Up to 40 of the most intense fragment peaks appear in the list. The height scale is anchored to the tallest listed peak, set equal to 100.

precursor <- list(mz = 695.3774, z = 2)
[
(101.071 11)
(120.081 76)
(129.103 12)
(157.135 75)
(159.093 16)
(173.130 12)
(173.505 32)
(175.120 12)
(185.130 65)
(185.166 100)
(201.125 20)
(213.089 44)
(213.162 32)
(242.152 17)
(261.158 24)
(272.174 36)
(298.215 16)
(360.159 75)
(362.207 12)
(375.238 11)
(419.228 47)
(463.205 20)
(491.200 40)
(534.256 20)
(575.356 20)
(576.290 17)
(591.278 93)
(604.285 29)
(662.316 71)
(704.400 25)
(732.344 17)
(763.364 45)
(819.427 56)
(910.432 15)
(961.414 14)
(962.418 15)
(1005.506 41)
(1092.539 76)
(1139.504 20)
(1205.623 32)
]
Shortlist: {"AILSWDESILSR": 0.99}
Mods: none; Chemical formula: C62H100N16O20; Precursor mass error: +7.4 ppm; Share of listed intensity explained: 32%; Bond coverage: 8 of 11; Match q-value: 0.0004; Species: Saccharomyces cerevisiae; Observed mass: 1388.740 Da; Residues the ladder does not order: A1-I2, S8-I9, L10-S11
Peak annotations: 157.135 [a2] | 159.093 [immonium W] | 175.120 [y1] | 185.130 [b2] | 298.215 [b3] | 375.238 [y3] | 575.356 [y5] | 704.400 [y6] | 819.427 [y7] | 1005.506 [y8] | 1092.539 [y9] | 1205.623 [y10]

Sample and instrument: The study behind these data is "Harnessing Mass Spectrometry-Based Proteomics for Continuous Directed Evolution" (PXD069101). This one is from Saccharomyces cerevisiae. Recorded for this sample: method: nano C18 LC, Orbitrap Fusion DDA, label-free. Protein digestion was performed with trypsin. Ion dissociation was performed by HCD.